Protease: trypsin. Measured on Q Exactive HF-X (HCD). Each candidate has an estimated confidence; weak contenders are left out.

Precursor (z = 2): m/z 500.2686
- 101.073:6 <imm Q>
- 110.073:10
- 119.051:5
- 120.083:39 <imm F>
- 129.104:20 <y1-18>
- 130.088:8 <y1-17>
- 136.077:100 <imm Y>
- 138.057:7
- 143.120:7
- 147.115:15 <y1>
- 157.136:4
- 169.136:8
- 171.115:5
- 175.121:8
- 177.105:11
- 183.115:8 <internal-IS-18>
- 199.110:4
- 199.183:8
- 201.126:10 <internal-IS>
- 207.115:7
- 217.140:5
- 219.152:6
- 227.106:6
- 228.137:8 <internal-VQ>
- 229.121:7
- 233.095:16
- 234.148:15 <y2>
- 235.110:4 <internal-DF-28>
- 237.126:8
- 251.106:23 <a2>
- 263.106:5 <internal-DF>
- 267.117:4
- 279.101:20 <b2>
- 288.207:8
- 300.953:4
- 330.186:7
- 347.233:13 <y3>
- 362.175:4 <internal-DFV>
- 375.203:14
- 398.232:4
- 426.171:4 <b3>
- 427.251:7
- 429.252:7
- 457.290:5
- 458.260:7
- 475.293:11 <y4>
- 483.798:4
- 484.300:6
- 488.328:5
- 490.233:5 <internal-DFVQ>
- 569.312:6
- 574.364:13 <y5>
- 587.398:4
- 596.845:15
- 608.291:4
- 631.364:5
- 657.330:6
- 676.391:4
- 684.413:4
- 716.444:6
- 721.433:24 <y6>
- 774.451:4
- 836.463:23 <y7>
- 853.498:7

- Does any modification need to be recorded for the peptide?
  No.

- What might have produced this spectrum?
  YDFVQISK
Confidence: 0.99

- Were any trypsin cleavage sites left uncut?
  No missed sites.